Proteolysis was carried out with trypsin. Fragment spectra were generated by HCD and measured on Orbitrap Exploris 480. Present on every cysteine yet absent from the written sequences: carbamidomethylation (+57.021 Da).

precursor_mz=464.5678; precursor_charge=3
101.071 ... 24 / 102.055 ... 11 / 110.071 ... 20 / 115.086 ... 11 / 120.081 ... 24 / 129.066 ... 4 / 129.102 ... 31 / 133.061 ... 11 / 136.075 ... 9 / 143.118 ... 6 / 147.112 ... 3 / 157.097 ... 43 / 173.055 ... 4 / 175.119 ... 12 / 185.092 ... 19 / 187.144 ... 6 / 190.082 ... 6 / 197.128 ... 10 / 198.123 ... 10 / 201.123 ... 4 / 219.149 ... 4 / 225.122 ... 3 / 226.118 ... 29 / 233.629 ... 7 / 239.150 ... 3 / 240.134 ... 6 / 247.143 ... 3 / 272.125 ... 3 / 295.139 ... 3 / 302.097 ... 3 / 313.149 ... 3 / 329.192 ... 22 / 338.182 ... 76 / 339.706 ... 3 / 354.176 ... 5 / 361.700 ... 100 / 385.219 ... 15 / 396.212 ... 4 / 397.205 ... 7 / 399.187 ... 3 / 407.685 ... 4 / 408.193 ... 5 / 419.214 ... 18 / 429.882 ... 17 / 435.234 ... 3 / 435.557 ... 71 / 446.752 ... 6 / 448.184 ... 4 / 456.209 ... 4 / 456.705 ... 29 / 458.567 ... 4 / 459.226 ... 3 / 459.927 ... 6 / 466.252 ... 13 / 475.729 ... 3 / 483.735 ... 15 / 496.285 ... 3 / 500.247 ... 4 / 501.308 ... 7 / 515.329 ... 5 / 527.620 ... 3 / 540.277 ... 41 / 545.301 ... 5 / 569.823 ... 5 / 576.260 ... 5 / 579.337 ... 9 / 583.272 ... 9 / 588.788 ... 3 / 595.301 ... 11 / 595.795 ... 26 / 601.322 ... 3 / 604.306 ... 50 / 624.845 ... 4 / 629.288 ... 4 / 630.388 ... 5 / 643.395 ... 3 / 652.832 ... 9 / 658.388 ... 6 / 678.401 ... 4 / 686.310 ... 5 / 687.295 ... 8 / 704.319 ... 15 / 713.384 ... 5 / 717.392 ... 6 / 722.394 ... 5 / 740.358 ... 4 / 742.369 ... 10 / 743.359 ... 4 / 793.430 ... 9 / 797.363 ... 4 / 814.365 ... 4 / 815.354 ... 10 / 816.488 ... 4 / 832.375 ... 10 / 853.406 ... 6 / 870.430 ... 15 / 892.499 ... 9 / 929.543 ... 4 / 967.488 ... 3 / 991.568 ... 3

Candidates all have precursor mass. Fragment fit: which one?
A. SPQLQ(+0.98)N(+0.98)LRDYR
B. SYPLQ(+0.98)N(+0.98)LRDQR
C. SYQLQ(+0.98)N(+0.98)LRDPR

A, sequence SPQLQ(+0.98)N(+0.98)LRDYR. Ion types: b and y; matched: 11 for A, 2 for B and 2 for C.

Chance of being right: 0.99
Fragment matches:
- 175.119: y1
- 338.182: y2
- 722.394: y5
- 361.700: y5++
- 419.214: y6++
- 483.735: y7++
- 540.277: y8++
- 604.306: y9++
- 652.832: y10++
- 435.557: y10+++
- 185.092: b2
- 313.149: b3
- 595.301: y9-H2O++
- 595.795: y9-NH3++
- 295.139: b3-H2O
- 157.097: a2
- 458.567: parent-H2O+++
- 385.219: int N(+0.98)LR
- 500.247: int N(+0.98)LRD
- 583.272: int PQLQ(+0.98)N(+0.98)
- 101.071: Q immonium
- 136.075: Y immonium